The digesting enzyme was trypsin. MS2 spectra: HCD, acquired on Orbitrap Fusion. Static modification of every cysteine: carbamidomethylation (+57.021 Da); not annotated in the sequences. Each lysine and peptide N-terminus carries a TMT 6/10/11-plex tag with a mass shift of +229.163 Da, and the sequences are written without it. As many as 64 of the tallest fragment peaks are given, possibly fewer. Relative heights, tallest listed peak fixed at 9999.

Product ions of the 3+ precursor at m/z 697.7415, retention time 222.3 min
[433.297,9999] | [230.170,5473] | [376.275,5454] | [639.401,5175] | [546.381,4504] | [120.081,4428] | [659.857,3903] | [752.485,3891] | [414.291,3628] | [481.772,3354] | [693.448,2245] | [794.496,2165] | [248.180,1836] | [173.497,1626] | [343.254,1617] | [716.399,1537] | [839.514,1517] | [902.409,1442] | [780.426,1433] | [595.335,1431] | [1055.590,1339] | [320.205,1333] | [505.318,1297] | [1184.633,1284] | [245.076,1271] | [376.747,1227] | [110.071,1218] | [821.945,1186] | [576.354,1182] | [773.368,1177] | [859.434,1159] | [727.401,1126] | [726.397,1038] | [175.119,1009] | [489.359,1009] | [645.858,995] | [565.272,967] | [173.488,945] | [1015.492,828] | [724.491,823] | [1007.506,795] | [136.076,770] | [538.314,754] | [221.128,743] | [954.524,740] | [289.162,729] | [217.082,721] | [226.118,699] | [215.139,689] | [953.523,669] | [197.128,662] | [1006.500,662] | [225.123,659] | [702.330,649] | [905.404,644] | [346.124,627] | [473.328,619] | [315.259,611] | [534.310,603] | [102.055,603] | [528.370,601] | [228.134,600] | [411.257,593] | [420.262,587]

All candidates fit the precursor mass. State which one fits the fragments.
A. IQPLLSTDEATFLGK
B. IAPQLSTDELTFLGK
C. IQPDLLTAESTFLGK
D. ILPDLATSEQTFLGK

Final answer: B, IAPQLSTDELTFLGK. Matched ions (b and y): 6 for A, 12 for B, 6 for C and 6 for D.

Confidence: near certain, 99%
Ions assigned: 102.055 = imm(E), 120.081 = imm(F), 197.128 = internal LT-H2O, 215.139 = internal LT, 217.082 = internal TD, 226.118 = internal PQ, 230.170 = tag ion, 245.076 = internal DE, 315.259 = a1, 343.254 = b1, 346.124 = internal TDE, 376.275 = y1, 414.291 = b2, 433.297 = y2, 528.370 = y3-H2O, 546.381 = y3, 639.401 = b4, 693.448 = y4, 724.491 = a5, 752.485 = b5, 794.496 = y5, 839.514 = b6, 1055.590 = b8, 1184.633 = b9
Likely also present: MEKDLNELQTLIEAHFENR (4+), giving 175.119 = y1, 289.162 = y2, 565.272 = y4, 702.330 = y5, 773.368 = y6, 902.409 = y7, 1015.492 = y8